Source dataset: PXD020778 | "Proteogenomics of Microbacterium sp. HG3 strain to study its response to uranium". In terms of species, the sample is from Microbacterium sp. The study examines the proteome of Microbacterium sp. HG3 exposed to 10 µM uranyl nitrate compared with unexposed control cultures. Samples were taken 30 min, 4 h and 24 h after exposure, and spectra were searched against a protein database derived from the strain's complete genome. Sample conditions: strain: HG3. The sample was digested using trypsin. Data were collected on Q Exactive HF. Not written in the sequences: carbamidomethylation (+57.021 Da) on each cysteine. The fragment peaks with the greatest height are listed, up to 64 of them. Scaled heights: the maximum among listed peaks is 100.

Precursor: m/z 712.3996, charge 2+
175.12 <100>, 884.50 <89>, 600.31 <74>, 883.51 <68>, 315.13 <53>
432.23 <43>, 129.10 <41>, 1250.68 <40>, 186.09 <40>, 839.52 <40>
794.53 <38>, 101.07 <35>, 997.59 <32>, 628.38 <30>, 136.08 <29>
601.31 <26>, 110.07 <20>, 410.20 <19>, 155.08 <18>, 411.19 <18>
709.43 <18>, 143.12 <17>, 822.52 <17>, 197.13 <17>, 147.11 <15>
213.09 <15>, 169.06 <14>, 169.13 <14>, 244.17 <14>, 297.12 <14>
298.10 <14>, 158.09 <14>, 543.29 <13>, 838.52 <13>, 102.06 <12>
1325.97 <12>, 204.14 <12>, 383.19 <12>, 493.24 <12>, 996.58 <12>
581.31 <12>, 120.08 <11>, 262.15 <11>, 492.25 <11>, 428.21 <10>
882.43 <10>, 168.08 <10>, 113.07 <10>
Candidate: QGELIGIIGPNGAGK
Estimated probability: 0.99
Modifications: none
Elemental formula: C62H106N18O20
Explained intensity: 40%
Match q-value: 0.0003
Stretches of unproven order: Q1-G2, G6-I8, P10-A13
Labelled peaks:
175.12 <100> (none), 884.50 <89> (none), 600.31 <74> (y7), 883.51 <68> (y10), 315.13 <53> (b3)
432.23 <43> (none), 129.10 <41> (y1-H2O), 1250.68 <40> (none), 186.09 <40> (b2), 839.52 <40> (none)
794.53 <38> (none), 101.07 <35> (a1), 997.59 <32> (none), 628.38 <30> (none), 136.08 <29> (none)
601.31 <26> (none), 110.07 <20> (none), 410.20 <19> (b4-H2O), 155.08 <18> (none), 411.19 <18> (b4-NH3)
709.43 <18> (none), 143.12 <17> (none), 822.52 <17> (none), 197.13 <17> (none), 147.11 <15> (y1)
213.09 <15> (none), 169.06 <14> (b2-NH3), 169.13 <14> (none), 244.17 <14> (none), 297.12 <14> (b3-H2O)
298.10 <14> (b3-NH3), 158.09 <14> (a2), 543.29 <13> (y6), 838.52 <13> (none), 102.06 <12> (E immonium)
1325.97 <12> (none), 204.14 <12> (y2), 383.19 <12> (none), 493.24 <12> (none), 996.58 <12> (y11)
581.31 <12> (none), 120.08 <11> (none), 262.15 <11> (none), 492.25 <11> (none), 428.21 <10> (b4)
882.43 <10> (none), 168.08 <10> (b2-H2O), 113.07 <10> (none)